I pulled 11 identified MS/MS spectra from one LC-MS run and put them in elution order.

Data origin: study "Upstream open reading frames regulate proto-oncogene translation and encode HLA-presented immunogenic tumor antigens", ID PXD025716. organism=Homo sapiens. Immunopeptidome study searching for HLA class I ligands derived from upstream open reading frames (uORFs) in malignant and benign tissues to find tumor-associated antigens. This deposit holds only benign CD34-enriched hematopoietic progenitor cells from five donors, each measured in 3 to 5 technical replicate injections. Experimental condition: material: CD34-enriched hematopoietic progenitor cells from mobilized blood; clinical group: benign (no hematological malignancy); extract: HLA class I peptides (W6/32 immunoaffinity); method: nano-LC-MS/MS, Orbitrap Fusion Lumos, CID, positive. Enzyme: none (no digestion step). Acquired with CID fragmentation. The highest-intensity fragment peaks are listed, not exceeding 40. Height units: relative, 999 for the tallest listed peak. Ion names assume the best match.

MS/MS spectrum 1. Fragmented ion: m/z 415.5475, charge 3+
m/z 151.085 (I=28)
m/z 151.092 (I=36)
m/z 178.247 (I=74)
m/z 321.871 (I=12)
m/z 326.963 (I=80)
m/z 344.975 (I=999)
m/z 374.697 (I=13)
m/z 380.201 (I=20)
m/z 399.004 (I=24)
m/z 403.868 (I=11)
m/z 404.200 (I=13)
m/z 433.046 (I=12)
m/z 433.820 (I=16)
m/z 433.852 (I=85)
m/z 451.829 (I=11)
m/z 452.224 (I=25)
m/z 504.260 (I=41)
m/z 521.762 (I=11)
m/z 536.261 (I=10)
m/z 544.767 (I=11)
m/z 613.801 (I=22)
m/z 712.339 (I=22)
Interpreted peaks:
y3	452.224
y5	712.339
y7-NH3 2+	504.260
First choice: GYRRPYNYR
Assignment confidence: fairly confident, 90%
Alternative assignments: none
Mass error: -0.3 ppm

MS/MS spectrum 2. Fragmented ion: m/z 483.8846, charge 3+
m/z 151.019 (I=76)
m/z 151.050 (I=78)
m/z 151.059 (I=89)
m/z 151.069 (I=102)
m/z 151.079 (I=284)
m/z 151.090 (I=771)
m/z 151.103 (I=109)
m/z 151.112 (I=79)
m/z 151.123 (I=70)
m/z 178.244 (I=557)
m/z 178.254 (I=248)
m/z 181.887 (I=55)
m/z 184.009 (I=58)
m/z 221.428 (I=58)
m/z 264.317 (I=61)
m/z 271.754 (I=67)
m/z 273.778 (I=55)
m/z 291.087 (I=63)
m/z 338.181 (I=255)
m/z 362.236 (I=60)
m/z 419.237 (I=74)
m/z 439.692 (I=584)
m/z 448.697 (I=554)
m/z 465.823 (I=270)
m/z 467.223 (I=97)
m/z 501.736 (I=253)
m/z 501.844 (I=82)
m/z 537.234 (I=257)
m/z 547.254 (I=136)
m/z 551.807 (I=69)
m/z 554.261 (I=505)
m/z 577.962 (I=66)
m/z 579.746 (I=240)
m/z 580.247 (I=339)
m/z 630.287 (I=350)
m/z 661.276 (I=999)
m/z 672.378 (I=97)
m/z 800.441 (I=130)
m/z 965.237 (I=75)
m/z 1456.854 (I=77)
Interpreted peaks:
y2	338.181
y3	467.223
y4	630.287
y6 2+	448.697
y8 2+	579.746
y9 2+	661.276
b4	554.261
y6-H2O 2+	439.692
b4-NH3	537.234
y8 2+ 13C	580.247
First choice: KYFDEHYEYR
Assignment confidence: confident, 99%
Alternative assignments: none
Mass error: -2.8 ppm

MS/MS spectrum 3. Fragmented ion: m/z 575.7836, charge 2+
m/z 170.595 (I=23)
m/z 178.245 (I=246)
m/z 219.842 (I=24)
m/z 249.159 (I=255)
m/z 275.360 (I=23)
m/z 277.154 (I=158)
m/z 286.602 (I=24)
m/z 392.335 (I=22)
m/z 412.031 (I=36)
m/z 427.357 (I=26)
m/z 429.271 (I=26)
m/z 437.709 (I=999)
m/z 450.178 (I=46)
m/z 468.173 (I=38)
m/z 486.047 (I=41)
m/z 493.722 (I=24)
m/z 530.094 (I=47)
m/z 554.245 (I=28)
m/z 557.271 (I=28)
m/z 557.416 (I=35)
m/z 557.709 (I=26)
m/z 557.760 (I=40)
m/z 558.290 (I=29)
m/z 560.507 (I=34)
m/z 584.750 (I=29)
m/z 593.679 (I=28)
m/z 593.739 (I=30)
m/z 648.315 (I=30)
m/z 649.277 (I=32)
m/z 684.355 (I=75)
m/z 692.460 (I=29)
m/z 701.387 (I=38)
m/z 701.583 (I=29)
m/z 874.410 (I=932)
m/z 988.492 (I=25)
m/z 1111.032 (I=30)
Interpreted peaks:
y3	450.178
y5	648.315
y7	874.410
y7 2+	437.709
b2	277.154
b6	701.387
a2	249.159
First choice: IYPEVVHM(ox)F
Assignment confidence: fairly confident, 90%
Alternative assignments: none
Mass error: -0.2 ppm

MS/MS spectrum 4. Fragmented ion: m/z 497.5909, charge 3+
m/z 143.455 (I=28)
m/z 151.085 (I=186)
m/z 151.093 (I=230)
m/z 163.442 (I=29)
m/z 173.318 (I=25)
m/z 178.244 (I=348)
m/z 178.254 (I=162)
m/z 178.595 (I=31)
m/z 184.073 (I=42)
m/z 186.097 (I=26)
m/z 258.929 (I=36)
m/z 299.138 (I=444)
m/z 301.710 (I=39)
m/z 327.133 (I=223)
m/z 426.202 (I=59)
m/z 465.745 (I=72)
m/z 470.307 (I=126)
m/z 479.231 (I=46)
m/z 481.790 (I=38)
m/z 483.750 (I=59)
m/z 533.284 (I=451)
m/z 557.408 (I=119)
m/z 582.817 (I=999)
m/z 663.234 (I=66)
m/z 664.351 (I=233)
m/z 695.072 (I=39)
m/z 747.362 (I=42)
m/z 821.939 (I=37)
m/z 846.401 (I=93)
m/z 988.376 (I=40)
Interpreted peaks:
y8 2+	533.284
y9 2+	582.817
y10 2+	664.351
b2	327.133
b3	426.202
a2	299.138
First choice: YYVPRGFWKQF
Assignment confidence: fairly confident, 90%
Alternative assignments: none
Mass error: +0.1 ppm

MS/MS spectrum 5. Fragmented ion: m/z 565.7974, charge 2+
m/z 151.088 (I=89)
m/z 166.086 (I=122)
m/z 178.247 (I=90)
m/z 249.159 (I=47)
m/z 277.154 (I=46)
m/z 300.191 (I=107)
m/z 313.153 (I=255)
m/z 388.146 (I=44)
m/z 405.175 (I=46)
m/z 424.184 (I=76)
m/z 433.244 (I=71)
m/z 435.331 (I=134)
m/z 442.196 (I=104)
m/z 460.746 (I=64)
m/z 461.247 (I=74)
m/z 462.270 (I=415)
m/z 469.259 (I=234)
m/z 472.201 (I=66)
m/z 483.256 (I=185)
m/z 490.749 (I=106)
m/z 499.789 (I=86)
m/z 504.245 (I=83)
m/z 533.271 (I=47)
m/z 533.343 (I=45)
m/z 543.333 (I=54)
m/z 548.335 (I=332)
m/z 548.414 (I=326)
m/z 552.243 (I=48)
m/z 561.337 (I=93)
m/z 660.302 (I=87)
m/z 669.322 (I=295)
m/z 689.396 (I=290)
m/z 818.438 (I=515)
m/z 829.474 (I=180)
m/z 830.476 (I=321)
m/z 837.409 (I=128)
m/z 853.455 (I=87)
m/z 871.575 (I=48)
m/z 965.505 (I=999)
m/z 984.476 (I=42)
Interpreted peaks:
y1	166.086
y2	313.153
y3	442.196
y5	669.322
b4	462.270
b5	561.337
b6	689.396
b7	818.438
b8	965.505
b8 2+	483.256
y3-H2O	424.184
y4-H2O	552.243
y8-H2O	984.476
a5	533.343
internal QEF	405.175
internal YGIV	433.244
internal VQEF	504.245
First choice: KYGIVQEFF
Assignment confidence: confident, 99%
Alternative assignments: none
Mass error: -0.5 ppm

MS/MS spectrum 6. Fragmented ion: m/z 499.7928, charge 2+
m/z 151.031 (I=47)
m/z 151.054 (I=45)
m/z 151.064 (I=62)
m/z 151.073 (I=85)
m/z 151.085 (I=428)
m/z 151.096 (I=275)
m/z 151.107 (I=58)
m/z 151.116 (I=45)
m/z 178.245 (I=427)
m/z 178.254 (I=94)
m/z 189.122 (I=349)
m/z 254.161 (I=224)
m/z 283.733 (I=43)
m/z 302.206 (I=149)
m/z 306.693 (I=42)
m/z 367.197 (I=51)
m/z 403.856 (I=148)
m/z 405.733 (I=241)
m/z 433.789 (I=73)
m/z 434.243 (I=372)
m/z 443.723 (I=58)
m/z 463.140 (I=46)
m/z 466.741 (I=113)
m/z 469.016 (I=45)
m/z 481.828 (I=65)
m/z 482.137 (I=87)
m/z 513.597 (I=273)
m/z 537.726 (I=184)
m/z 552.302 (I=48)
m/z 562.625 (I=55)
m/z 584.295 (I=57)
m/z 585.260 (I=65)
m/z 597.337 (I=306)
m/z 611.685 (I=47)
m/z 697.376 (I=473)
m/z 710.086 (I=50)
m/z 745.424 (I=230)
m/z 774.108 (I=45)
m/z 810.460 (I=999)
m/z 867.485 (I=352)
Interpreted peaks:
y2	189.122
y3	302.206
y7	745.424
b2	254.161
b5	584.295
b6	697.376
b7	810.460
b7 2+	405.733
b8	867.485
b8 2+	434.243
First choice: RPWGSLLGL
Assignment confidence: confident, 99%
Alternative assignments: none
Mass error: +0.1 ppm

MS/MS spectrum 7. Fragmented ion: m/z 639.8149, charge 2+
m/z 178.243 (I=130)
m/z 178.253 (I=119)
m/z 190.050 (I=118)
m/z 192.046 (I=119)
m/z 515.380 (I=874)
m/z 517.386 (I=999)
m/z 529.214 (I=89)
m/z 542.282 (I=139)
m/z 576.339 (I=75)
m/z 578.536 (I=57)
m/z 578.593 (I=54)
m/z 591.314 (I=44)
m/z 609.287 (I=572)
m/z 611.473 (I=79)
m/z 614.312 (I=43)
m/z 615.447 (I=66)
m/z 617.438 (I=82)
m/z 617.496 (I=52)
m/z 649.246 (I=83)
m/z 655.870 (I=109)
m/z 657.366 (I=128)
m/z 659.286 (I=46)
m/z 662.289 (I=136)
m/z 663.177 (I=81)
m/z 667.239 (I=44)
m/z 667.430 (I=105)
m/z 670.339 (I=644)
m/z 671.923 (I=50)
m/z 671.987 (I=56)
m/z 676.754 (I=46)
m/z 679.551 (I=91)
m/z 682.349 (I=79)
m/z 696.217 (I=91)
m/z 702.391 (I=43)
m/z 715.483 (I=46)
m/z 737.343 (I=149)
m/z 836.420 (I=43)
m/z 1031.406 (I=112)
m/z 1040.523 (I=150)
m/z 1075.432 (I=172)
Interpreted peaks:
y5	609.287
y6	737.343
b5	542.282
b6	670.339
b9	1040.523
First choice: AEIDLQELQGY
Assignment confidence: fairly confident, 90%
Alternative assignments: none
Mass error: +1.0 ppm

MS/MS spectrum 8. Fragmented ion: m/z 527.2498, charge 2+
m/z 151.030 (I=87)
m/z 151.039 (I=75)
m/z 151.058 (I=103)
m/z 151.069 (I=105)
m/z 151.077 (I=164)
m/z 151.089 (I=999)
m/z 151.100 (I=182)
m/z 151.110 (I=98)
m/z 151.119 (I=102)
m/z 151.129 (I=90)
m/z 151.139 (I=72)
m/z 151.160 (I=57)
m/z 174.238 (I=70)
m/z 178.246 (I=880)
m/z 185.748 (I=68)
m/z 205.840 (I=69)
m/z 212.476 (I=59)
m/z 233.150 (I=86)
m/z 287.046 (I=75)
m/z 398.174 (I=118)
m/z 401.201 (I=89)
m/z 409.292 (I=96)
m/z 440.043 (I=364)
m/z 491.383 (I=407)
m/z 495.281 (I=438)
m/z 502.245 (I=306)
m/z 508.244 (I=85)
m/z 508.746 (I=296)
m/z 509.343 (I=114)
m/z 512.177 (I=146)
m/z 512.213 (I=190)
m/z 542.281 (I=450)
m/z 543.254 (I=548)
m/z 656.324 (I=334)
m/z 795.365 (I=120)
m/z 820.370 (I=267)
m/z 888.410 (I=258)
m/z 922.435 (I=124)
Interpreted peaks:
y3	398.174
y4	512.213
b5	542.281
b6	656.324
b8	888.410
First choice: AEDILNTMF
Assignment confidence: fairly confident, 90%
Alternative assignments: none
Mass error: +0.2 ppm

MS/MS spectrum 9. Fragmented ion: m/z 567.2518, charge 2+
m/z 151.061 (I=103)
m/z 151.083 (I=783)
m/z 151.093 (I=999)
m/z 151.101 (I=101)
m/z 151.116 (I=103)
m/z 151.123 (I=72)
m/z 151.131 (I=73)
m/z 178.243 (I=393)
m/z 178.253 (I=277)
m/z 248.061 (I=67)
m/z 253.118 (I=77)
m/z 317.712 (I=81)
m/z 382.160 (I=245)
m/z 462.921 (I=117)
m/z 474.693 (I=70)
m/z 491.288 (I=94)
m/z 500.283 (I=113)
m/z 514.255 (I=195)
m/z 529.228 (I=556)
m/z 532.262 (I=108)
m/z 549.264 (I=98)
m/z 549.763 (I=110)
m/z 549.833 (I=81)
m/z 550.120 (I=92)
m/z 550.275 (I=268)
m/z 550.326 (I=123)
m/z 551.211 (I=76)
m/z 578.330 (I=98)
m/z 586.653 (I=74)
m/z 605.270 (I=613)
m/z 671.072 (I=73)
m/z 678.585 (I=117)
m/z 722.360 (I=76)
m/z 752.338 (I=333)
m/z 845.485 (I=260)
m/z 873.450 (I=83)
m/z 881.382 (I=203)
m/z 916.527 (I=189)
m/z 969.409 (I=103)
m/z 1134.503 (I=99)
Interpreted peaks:
y2	253.118
y3	382.160
y4	529.228
b5	605.270
b6	752.338
b7	881.382
First choice: PYASWFESF
Assignment confidence: fairly confident, 90%
Alternative assignments: none
Mass error: +2.2 ppm

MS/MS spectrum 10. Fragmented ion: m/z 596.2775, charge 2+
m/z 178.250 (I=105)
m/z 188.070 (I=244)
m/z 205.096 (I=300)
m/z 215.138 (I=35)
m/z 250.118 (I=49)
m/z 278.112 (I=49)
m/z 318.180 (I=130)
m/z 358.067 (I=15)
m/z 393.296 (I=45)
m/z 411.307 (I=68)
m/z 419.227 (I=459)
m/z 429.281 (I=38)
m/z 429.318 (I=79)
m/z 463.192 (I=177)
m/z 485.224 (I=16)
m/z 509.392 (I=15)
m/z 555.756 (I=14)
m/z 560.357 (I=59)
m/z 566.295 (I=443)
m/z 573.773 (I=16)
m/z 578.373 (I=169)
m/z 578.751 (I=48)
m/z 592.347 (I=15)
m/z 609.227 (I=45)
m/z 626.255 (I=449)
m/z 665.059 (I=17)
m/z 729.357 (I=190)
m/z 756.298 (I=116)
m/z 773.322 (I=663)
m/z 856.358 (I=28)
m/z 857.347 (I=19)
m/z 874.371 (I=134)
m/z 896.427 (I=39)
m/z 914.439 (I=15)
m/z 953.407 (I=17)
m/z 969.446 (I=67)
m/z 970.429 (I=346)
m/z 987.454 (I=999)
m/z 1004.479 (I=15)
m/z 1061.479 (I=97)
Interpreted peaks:
y1	205.096
y2	318.180
y3	419.227
y4	566.295
y5	729.357
y7	914.439
b2	278.112
b4	463.192
b5	626.255
b6	773.322
b7	874.371
b8	987.454
y7-H2O	896.427
b5-NH3	609.227
b6-NH3	756.298
b7-H2O	856.358
b7-NH3	857.347
b8-H2O	969.446
b8-NH3	970.429
a2	250.118
internal TL	215.138
First choice: NYGQYFTLW
Assignment confidence: confident, 99%
Alternative assignments: none
Mass error: +0.7 ppm

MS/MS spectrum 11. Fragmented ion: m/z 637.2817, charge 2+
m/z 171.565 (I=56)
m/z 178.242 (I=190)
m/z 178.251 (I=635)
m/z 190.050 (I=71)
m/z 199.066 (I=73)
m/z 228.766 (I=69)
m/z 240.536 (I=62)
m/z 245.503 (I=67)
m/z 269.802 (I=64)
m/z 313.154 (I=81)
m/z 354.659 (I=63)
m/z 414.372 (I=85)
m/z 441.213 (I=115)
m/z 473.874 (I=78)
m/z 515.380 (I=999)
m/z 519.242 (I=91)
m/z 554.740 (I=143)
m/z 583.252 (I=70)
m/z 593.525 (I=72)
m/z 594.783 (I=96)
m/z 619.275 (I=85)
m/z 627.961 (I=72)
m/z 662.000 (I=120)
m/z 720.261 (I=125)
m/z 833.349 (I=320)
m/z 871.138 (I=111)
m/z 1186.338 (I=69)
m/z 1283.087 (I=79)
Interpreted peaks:
y2	313.154
y3	441.213
b5	720.261
b6	833.349
First choice: EEM(ox)QWIQFF
Assignment confidence: fairly confident, 90%
Alternative assignments: none
Mass error: +0.3 ppm